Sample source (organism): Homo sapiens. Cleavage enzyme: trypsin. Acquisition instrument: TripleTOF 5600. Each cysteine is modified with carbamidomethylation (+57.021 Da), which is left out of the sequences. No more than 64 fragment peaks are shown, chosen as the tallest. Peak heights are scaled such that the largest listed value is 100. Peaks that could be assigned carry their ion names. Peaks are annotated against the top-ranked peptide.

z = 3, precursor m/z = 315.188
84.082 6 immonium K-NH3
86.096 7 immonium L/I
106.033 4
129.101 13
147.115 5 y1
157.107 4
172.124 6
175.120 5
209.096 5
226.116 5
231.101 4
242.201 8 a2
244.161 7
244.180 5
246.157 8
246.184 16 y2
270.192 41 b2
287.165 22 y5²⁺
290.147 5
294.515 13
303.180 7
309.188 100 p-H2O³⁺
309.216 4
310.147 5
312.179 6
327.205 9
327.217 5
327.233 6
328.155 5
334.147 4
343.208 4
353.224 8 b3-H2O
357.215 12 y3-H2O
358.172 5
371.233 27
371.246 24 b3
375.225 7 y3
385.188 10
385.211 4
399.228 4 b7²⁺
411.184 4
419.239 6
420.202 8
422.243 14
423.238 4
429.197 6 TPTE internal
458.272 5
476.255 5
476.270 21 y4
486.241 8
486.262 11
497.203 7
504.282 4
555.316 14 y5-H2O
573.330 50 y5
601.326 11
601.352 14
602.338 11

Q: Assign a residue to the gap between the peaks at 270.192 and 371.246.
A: The spacing comes out at 101.054. That corresponds to threonine (T), residue mass 101.048.

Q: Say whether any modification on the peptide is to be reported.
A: No reportable modification.

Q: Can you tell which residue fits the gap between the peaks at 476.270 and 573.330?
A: Here the gap is 97.060, a match for proline (P) with its residue mass of 97.053.

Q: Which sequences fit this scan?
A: RLTPTEVK - 0.99

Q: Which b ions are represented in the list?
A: b2, b3 and b7.

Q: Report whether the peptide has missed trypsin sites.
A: 1 skipped, after R1.

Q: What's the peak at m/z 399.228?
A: mz=399.228; ion=b7²⁺; description=the first 7 residues (RLTPTEV), charge 2+

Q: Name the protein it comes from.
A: Proteasome subunit alpha type-2 (PSMA2, P25787), residues 220 to 227.